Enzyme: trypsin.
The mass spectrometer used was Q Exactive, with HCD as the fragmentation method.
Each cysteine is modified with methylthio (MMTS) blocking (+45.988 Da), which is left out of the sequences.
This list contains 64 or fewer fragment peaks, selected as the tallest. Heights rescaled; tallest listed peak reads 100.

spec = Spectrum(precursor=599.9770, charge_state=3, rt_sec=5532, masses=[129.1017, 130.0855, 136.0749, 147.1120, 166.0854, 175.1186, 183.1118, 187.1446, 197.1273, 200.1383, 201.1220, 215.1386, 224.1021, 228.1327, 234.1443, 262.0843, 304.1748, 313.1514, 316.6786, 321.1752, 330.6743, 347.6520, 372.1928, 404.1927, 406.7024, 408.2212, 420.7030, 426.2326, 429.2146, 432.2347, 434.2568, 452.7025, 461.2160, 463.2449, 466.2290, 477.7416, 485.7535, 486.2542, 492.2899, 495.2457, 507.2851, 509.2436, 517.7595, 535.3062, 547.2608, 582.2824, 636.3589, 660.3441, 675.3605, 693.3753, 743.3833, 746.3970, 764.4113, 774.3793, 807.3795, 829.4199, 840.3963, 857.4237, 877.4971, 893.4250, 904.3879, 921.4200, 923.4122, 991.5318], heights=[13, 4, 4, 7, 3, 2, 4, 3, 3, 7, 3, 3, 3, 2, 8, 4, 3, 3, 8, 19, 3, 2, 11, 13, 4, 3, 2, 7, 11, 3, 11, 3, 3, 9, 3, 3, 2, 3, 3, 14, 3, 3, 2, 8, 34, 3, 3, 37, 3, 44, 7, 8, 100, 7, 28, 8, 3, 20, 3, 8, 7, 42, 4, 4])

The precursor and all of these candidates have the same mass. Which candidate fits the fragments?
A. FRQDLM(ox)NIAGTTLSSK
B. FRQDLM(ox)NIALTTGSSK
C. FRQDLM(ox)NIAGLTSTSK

Answer: A
Matched b and y ions: 20 for A, 17 for B and 17 for C.

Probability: 99%
Annotation: [(147.1120, "y1 +K"), (234.1443, "y2 +S"), (321.1752, "y3 +S"), (434.2568, "y4 +L"), (535.3062, "y5 +T"), (636.3589, "y6 +T"), (693.3753, "y7 +G"), (764.4113, "y8 +A"), (877.4971, "y9 +I"), (991.5318, "y10 +N"), (304.1748, "b2 +FR"), (432.2347, "b3 +Q"), (547.2608, "b4 +D"), (660.3441, "b5 +L"), (330.6743, "b5++"), (807.3795, "b6 +M(ox)"), (404.1927, "b6++"), (921.4200, "b7 +N"), (461.2160, "b7++"), (517.7595, "b8++ +I"), (129.1017, "y1-H2O"), (130.0855, "y1-NH3"), (675.3605, "y7-H2O"), (746.3970, "y8-H2O"), (743.3833, "b6-CH4SO"), (857.4237, "b7-CH4SO"), (904.3879, "b7-NH3"), (452.7025, "b7-NH3++"), (509.2436, "b8-NH3++"), (774.3793, "b14-NH3++"), (893.4250, "a7"), (183.1118, "internal LS-H2O"), (187.1446, "internal TL-CO"), (197.1273, "internal TL-H2O"), (200.1383, "internal NI-CO"), (201.1220, "internal LS"), (215.1386, "internal TL"), (228.1327, "internal NI"), (262.0843, "internal M(ox)N")]